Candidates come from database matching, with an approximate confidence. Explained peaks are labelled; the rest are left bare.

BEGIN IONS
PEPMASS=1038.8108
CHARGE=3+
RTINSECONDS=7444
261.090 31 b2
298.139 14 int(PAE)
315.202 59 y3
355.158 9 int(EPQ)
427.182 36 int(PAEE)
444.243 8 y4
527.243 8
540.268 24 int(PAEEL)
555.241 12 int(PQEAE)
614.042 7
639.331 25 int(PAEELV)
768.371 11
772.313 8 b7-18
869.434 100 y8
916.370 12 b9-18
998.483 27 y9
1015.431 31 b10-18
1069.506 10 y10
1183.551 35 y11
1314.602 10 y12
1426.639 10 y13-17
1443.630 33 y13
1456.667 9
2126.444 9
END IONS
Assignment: MEVEETAGSVPAEELVEMNAEPQEAEPAK
Confidence in the match: 90%
Could also be: none
PTMs: none
Monoisotopic mass: 3113.4057 Da
Mass error: +1.6 ppm
Explained intensity: 92%
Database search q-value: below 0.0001
Stretches of unproven order: M1-E2, V3-V16, P22-A25, P27-K29

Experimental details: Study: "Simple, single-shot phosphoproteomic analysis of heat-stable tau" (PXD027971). The study's record names Macaca mulatta and Rattus norvegicus. The study develops an antibody-free, single-shot LC-MS/MS method to profile phosphorylation across the whole heat-stable tau protein, first in young versus aged rat frontal cortex and then in rhesus macaque prefrontal cortex. Macaques of different ages, young (<18 years) and aged (>18 years), including an aged animal with known low tau phosphorylation, were analysed. Each sample was run as total lysate and after TiO2 phosphopeptide enrichment, using either DTT or TCEP reduction. The digest was prepared with trypsin. The peptides were measured on Q Exactive.